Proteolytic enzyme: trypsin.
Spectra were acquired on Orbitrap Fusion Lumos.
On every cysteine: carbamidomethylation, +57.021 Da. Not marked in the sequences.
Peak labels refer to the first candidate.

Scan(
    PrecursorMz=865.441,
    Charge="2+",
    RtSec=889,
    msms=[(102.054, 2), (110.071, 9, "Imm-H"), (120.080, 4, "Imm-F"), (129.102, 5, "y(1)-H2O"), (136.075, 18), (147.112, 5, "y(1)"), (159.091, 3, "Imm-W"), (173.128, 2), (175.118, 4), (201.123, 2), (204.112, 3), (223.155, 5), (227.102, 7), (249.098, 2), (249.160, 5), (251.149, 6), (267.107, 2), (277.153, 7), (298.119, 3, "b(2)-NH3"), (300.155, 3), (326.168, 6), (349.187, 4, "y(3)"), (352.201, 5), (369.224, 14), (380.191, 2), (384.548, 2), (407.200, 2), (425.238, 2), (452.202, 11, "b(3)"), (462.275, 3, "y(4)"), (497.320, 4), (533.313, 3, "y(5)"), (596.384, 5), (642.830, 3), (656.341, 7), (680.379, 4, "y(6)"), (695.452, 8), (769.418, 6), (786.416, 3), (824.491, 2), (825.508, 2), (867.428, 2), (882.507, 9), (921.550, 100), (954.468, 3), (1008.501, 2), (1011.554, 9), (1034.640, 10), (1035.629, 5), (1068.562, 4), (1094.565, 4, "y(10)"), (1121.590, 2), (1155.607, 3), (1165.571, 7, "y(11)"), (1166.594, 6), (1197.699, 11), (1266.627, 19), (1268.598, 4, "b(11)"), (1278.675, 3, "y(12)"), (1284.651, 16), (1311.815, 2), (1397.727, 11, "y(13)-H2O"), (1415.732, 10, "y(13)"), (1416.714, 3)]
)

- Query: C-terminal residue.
  K, that is, lysine.

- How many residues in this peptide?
  It contains 15 residues.

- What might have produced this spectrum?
  WQHLADLADFALAMK - 99%

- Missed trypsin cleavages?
  No site was missed.